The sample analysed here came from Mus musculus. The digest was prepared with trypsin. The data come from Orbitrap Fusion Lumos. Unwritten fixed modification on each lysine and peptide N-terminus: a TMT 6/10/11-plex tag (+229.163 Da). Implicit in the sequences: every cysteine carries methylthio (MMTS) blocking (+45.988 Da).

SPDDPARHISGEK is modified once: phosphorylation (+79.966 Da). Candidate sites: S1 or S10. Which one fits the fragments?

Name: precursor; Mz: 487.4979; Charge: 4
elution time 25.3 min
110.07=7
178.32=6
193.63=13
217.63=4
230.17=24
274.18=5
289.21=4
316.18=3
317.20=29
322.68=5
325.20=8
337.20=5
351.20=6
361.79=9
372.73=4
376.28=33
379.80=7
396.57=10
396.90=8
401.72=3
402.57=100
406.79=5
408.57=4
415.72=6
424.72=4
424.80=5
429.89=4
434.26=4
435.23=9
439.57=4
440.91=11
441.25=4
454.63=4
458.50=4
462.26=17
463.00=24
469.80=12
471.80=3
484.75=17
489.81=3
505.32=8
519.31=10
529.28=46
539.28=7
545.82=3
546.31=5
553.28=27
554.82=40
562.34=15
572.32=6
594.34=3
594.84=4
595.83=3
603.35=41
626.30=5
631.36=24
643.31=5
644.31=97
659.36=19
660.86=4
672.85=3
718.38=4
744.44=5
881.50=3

S10 bears the modification, and the peptide is SPDDPARHIS(ph)GEK. b1 at 317.20, b3 at 529.28 and b4 at 644.31 will fit S10 but will not fit S1.

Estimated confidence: 99%
Peak identities: y1 376.28 | y2 505.32 | y3 562.34 | y9^3 435.23 | b1 317.20 | b3 529.28 | b4 644.31 | b7^2 484.75 | b8^2 553.28 | y4-H3PO4 631.36 | y4-H3PO4^2 316.18 | y5-H3PO4 744.44 | y5-H3PO4^2 372.73 | y6-H3PO4 881.50 | y6-H3PO4^2 441.25 | y7-H3PO4^2 519.31 | y8-H3PO4^2 554.82 | y9-H3PO4^2 603.35 | y10-H3PO4^2 660.86 | y11-H3PO4^2 718.38 | b4-H2O 626.30 | b11-H3PO4^2 672.85 | a1 289.21 | parent-H3PO4^4 463.00 | int. PAR 325.20 | int. PARH 462.26 | imm. H 110.07 | cleaved tag 230.17